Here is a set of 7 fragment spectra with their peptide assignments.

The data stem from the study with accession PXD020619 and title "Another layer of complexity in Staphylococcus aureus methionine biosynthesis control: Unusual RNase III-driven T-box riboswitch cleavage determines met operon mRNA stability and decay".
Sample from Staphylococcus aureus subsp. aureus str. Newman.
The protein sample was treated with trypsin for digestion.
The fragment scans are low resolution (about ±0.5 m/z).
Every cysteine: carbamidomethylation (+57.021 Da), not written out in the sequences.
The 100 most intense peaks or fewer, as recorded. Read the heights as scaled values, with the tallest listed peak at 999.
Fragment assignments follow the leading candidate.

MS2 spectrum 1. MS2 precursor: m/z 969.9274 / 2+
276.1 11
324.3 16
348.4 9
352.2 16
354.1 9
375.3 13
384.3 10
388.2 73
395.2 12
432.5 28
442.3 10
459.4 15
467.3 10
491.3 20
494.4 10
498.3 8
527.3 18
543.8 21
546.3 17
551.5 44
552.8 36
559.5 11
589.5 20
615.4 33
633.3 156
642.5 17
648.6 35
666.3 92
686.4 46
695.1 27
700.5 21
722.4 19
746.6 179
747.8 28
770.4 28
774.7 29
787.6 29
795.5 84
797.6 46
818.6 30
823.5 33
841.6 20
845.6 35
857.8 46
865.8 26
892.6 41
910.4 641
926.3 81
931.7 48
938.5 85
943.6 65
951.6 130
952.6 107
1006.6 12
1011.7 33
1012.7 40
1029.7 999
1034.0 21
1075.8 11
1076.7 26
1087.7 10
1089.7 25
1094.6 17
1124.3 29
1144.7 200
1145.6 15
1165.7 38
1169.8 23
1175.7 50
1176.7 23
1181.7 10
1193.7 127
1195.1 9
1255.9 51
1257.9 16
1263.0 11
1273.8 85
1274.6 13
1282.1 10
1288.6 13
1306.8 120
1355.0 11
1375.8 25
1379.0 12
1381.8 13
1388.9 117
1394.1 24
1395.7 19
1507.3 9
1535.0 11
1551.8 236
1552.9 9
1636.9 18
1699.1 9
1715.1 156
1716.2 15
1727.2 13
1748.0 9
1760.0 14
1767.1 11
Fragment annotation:
- 432.5: y(3)
- 633.3: y(5)
- 746.6: y(6)
- 845.6: y(7)
- 1029.7: y(9)
- 1144.7: y(10)
- 1273.8: y(11)
- 1388.9: y(12)
- 695.1: y(12)^2+
- 1551.8: y(13)
- 1715.1: y(14)
- 388.2: b(3)
- 551.5: b(4)
- 666.3: b(5)
- 795.5: b(6)
- 910.4: b(7)
- 1193.7: b(10)
- 1306.8: b(11)
- 615.4: y(5)-H2O
- 1011.7: y(9)-H2O
- 1012.7: y(9)-NH3
- 1255.9: y(11)-H2O
- 648.6: b(5)-H2O
- 892.6: b(7)-H2O
- 1076.7: b(9)-H2O
- 1175.7: b(10)-H2O
- 1375.8: b(12)-H2O
- 1165.7: a(10)
- 1145.6: y(10) isotope
- 1176.7: b(10)-H2O isotope
- 1274.6: y(11) isotope
- 1552.9: y(13) isotope
- 1716.2: y(14) isotope
Shortlist: {"SHYYDEDPSVISNEQR": "firm, 99%"}
Modified residues: none

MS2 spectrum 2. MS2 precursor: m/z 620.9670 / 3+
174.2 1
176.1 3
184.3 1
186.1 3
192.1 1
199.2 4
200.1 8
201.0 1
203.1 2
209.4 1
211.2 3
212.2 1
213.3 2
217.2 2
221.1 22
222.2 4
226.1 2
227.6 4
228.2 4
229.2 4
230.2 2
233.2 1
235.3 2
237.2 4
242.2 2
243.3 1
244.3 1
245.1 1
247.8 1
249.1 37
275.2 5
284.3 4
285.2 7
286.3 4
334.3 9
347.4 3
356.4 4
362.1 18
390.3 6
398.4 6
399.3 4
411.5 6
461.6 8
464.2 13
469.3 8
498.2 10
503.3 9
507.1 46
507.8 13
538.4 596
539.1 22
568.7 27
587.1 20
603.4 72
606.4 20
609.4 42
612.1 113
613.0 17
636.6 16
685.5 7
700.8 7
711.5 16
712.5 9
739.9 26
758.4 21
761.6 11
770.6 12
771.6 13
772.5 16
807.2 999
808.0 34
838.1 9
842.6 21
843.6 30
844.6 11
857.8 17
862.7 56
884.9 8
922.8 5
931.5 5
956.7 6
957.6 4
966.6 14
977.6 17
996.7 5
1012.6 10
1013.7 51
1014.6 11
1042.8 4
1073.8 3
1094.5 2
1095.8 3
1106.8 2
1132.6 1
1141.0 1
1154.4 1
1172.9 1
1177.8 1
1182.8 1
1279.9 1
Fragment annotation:
- 587.1: y(10)^2+
- 758.4: y(13)^2+
- 807.2: y(14)^2+
- 538.4: y(14)^3+
- 249.1: b(2)
- 221.1: a(2)
Shortlist: {"FTPDEVVAYQQHQGNK": "good, 90%"}
Modified residues: none

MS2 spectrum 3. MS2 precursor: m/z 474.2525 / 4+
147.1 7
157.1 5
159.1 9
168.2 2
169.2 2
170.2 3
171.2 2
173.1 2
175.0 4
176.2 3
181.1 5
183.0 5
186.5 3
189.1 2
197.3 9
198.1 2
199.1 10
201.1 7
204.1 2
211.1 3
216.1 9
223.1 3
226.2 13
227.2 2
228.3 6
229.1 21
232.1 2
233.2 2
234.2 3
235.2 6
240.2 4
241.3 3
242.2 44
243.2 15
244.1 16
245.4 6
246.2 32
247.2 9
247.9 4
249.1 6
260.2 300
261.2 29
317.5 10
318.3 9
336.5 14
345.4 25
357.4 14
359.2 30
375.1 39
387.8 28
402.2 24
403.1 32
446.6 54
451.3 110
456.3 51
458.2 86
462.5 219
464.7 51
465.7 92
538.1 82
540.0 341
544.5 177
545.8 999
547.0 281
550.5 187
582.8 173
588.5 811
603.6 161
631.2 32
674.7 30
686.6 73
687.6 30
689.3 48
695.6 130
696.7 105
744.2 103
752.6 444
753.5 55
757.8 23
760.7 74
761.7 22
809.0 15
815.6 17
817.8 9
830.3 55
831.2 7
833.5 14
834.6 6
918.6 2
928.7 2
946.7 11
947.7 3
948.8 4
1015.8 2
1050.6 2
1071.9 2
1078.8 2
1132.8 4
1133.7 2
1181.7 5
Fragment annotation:
- 260.2: y(2)
- 603.6: y(10)^2+
- 464.7: y(11)^3+
- 550.5: y(13)^3+
- 588.5: y(14)^3+
- 246.2: b(2)
- 689.3: b(5)
- 545.8: b(13)^3+
- 242.2: y(2)-H2O
- 538.1: y(9)-H2O^2+
- 544.5: y(13)-H2O^3+
- 229.1: b(2)-NH3
Shortlist: {"MNEQWLEHLPLKDIK": "firm, 99%"}
Modified residues: none

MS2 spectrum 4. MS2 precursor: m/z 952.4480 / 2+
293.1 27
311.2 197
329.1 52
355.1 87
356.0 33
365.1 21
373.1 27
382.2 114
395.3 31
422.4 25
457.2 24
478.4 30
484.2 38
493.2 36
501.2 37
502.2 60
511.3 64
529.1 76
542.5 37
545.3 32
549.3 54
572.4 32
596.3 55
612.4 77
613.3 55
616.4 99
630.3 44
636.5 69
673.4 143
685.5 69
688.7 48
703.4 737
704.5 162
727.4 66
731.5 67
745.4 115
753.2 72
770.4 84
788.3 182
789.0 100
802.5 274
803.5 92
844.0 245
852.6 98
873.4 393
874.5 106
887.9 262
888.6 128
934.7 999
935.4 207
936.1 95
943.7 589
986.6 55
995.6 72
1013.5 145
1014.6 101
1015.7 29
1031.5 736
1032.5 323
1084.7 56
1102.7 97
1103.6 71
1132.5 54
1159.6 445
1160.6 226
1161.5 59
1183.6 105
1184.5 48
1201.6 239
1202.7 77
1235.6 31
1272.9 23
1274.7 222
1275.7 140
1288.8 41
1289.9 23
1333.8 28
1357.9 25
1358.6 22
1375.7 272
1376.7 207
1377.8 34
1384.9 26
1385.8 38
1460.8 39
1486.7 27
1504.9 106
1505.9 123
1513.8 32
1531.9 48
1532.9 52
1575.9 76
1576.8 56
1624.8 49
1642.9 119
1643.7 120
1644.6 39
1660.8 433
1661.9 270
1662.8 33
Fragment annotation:
- 373.1: y(3)
- 502.2: y(4)
- 616.4: y(5)
- 703.4: y(6)
- 802.5: y(7)
- 1159.6: y(11)
- 1274.7: y(12)
- 1375.7: y(13)
- 1504.9: y(14)
- 1575.9: y(15)
- 788.3: y(15)^2+
- 852.6: y(16)^2+
- 887.9: y(17)^2+
- 329.1: b(3)
- 529.1: b(5)
- 630.3: b(6)
- 745.4: b(7)
- 1102.7: b(11)
- 1201.6: b(12)
- 1288.8: b(13)
- 1660.8: b(16)
- 355.1: y(3)-H2O
- 484.2: y(4)-H2O
- 1358.6: y(13)-NH3
- 1486.7: y(14)-H2O
- 311.2: b(3)-H2O
- 382.2: b(4)-H2O
- 511.3: b(5)-H2O
- 612.4: b(6)-H2O
- 727.4: b(7)-H2O
- 1084.7: b(11)-H2O
- 1183.6: b(12)-H2O
- 1513.8: b(15)-H2O
- 501.2: a(5)
- 873.4: y(8) or b(8)
- 1013.5: b(10)-H2O or y(10)-H2O
- 1031.5: y(10) or b(10)
- 943.7: p-H2O^2+
- 704.5: y(6) isotope
- 803.5: y(7) isotope
- 1103.6: b(11) isotope
- 1160.6: y(11) isotope
- 1202.7: b(12) isotope
- 1275.7: y(12) isotope
- 1289.9: b(13) isotope
- 1376.7: y(13) isotope
- 1505.9: y(14) isotope
- 1576.8: y(15) isotope
- 1661.9: b(16) isotope
Shortlist: {"EAQAETDKSAAVSNEEPK": "firm, 99%"}
Modified residues: none

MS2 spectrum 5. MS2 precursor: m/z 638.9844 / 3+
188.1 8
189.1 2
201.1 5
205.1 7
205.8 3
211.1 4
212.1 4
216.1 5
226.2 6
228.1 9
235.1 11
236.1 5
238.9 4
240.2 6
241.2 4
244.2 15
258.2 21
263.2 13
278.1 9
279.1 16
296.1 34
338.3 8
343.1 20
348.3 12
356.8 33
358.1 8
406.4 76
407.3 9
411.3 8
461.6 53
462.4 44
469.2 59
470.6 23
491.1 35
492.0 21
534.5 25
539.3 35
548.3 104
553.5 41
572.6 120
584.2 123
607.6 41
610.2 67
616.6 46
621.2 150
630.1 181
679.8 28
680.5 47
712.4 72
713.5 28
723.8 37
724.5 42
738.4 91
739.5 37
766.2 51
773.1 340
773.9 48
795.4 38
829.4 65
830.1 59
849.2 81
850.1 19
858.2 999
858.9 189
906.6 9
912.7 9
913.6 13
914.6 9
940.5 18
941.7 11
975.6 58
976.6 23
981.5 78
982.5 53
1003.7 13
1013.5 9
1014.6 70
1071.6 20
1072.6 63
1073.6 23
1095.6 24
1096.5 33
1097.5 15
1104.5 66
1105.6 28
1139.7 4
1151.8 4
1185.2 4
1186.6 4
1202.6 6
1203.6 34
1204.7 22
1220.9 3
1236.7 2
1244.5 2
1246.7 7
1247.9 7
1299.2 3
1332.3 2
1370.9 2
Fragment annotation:
- 469.2: y(3)
- 584.2: y(4)
- 712.4: y(5)
- 356.8: y(5)^2+
- 406.4: y(6)^2+
- 679.8: y(10)^2+
- 773.1: y(12)^2+
- 829.4: y(13)^2+
- 858.2: y(14)^2+
- 572.6: y(14)^3+
- 258.2: b(3)
- 713.5: b(7)
- 975.6: b(9)
- 1104.5: b(10)
- 1203.6: b(11)
- 723.8: b(13)^2+
- 849.2: y(14)-H2O^2+
- 539.3: b(6)-H2O
- 976.6: b(9) isotope
- 1105.6: b(10) isotope
- 1204.7: b(11) isotope
Shortlist: {"SLGLGERFDEVKDMYR": "firm, 99%"}
Modified residues: none

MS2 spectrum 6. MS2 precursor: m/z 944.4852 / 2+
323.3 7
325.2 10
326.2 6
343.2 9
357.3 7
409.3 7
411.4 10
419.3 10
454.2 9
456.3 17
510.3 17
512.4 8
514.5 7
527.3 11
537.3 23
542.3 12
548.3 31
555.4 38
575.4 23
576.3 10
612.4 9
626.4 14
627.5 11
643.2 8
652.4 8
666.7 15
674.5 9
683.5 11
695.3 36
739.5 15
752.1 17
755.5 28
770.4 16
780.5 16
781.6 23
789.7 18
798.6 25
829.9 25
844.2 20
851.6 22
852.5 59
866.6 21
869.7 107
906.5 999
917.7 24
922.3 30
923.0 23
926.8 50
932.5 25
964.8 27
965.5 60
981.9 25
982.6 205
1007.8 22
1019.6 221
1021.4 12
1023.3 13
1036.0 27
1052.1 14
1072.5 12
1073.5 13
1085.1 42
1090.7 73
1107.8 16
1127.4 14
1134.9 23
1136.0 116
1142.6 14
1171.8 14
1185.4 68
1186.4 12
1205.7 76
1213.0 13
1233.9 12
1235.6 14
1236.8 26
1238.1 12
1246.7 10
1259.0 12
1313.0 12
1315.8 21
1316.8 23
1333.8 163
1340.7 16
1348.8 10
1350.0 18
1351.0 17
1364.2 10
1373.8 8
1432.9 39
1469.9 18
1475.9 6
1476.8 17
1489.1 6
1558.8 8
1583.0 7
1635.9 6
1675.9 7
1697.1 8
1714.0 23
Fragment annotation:
- 548.3: y(4)
- 695.3: y(5)
- 906.5: y(7)
- 1019.6: y(8)
- 1090.7: y(9)
- 1205.7: y(10)
- 1333.8: y(11)
- 1432.9: y(12)
- 555.4: b(5)
- 798.6: b(7)
- 869.7: b(8)
- 982.6: b(9)
- 1714.0: b(15)
- 1315.8: y(11)-H2O
- 1316.8: y(11)-NH3
- 537.3: b(5)-H2O
- 851.6: b(8)-H2O
- 852.5: b(8)-NH3
- 965.5: b(9)-NH3
Shortlist: {"VINEVQDALPNFELMR": "firm, 99%"}
Modified residues: none

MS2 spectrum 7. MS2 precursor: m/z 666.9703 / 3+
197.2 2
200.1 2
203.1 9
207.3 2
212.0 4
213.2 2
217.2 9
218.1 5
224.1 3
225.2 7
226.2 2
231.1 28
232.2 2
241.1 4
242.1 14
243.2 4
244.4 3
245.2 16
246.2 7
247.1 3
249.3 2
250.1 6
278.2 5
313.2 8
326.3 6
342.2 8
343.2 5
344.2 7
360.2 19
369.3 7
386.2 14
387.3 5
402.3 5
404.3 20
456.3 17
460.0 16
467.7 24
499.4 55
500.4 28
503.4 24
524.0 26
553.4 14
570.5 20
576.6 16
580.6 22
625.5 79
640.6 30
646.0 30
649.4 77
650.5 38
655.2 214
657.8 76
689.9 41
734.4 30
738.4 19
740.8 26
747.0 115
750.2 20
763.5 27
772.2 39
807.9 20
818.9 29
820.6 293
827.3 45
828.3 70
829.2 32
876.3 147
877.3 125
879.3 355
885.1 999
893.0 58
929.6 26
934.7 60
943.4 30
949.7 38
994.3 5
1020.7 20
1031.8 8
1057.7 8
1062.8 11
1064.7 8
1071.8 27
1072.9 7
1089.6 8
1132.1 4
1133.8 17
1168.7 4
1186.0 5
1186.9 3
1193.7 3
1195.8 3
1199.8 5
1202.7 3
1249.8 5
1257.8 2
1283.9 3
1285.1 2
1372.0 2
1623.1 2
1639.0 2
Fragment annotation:
- 625.5: y(11)^2+
- 689.9: y(12)^2+
- 747.0: y(13)^2+
- 820.6: y(14)^2+
- 885.1: y(15)^2+
- 949.7: y(16)^2+
- 231.1: b(2)
- 876.3: y(15)-H2O^2+ or y(15)-NH3^2+
Shortlist: {"TEEFNESMINDIKEGDK": "firm, 99%"}
Modified residues: none